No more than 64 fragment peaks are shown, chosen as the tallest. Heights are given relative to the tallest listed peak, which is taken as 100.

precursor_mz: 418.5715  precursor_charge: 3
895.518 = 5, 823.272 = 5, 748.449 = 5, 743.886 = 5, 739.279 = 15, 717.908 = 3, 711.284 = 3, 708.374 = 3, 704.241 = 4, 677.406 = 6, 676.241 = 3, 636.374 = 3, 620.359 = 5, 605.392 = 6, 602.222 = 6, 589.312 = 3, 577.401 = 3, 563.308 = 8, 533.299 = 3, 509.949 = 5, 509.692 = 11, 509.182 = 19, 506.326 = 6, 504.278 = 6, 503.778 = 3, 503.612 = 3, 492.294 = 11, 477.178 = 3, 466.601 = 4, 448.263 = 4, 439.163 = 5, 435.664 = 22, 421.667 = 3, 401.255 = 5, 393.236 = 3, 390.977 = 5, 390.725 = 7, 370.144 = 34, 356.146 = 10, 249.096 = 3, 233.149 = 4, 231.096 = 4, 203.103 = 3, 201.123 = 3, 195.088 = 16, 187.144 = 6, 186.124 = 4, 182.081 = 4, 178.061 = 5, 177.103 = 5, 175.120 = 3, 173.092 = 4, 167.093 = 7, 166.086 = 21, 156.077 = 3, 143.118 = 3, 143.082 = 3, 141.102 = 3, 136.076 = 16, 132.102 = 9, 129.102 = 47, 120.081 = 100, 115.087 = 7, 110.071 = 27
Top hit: KTEFAGKGLRF - 99%
Formula: C58H92N16O15
Calculated monoisotopic mass: 1252.6928 Da
Mass error: -0.1 ppm
Cleavages seen: 6 of 10
Residues the ladder does not order: T2-E3, G6-K7, G8-R10
Fragment matches:
y1: 166.086
y4: 492.294
y6: 677.406
y7: 748.449
y8: 895.518
y8++: 448.263
y10++: 563.308
y9-H2O++: 503.778
Imm-F: 120.081

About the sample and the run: The study covers Escherichia coli and Homo sapiens. A549 cells infected with Salmonella enterica; MAPP proteasome-peptide isolation, proteasome pull-down and whole-cell extract; trypsin digestion for shotgun; label-free LC-MS/MS on Orbitrap Exploris 480. Experimental condition: strain: A549; material: cells. The workflow contained no protease digestion step. Spectra from Orbitrap Exploris 480, fragmentation method HCD.